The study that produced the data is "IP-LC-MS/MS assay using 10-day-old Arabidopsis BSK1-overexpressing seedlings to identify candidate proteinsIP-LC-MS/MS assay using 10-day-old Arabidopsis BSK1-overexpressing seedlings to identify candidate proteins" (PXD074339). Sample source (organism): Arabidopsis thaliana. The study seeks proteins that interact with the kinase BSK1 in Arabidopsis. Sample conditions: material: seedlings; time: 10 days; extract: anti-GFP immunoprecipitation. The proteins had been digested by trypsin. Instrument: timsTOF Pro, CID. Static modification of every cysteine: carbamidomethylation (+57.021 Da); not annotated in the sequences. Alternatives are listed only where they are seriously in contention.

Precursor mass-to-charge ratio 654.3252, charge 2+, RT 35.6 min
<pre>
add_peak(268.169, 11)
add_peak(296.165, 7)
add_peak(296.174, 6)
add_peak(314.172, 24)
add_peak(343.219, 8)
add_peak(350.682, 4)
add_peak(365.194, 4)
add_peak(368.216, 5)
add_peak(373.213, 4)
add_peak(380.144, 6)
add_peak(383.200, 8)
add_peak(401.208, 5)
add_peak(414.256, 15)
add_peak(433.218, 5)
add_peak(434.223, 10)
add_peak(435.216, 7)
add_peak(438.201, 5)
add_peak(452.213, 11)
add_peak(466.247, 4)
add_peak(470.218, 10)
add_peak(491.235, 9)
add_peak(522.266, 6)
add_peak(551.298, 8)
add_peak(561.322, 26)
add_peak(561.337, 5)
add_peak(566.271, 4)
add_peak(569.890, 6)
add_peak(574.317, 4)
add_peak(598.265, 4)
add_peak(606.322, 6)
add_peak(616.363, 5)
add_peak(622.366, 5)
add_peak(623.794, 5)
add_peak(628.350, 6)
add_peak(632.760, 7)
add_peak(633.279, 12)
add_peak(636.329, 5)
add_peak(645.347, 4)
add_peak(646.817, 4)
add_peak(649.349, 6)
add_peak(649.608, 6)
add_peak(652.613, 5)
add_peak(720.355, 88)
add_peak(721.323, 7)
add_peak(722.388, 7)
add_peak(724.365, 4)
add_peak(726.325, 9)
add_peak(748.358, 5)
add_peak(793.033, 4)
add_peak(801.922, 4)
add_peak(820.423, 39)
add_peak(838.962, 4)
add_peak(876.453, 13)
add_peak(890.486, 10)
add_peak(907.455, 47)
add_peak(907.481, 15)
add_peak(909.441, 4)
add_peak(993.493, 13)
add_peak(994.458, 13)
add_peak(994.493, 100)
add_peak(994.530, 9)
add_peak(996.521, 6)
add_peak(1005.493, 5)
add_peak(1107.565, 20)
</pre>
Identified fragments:
- 994.493: y9
- 907.455: y8
- 820.423: y7
- 561.322: y5
- 314.172: b3
- 1107.565: y10
- 383.200: b4-H2O
- 296.165: b3-H2O
- 401.208: b4
- 373.213: a4
Top candidate: EAISSVCFAAPR
Match confidence: fairly high
Modified residues: only the fixed ones
Chemical formula: C56H90N16O18S
Monoisotopic mass: 1306.6340 Da
Matched intensity: 38%
Backbone bonds with an ion: 5 of 11
Precursor neutral mass: 1306.636 Da
Order taken from the database: E1-A2, V6-C7, F8-R12